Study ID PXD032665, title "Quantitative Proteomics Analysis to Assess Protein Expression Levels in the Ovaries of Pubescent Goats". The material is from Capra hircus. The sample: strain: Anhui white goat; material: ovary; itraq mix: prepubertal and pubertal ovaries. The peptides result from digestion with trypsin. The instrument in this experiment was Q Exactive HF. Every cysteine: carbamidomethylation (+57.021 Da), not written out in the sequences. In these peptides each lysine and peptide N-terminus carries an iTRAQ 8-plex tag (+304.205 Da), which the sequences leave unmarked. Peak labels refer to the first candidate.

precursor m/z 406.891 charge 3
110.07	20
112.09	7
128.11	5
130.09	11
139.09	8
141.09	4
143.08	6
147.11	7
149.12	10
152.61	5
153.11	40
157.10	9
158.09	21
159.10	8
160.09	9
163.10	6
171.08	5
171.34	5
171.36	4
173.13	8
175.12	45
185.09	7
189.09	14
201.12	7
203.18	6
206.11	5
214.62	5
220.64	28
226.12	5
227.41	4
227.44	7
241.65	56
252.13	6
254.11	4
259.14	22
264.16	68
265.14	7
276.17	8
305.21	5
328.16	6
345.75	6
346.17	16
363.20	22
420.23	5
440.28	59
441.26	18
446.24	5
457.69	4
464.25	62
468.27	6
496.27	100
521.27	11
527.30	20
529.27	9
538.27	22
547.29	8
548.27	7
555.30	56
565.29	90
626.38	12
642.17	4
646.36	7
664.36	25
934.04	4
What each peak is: [(112.09, "imm. R-17"), (158.09, "y1-17"), (175.12, "y1"), (259.14, "y2-17"), (276.17, "y2"), (346.17, "y3-17"), (363.20, "y3"), (446.24, "y4-18"), (464.25, "y4"), (547.29, "y5-18"), (548.27, "y5-17"), (555.30, "b2"), (565.29, "y5"), (626.38, "a3"), (664.36, "y6")]
Interpretation: SYVTTSTR, probability 0.99
Mods: only the fixed ones
Formula: C45[13C]7H87N14[15N]O18
Monoisotopic mass: 1217.6559 Da
Matched intensity: 37%
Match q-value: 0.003
From protein: Vimentin (VIM, A0A8C2RW95)
Species: Capra hircus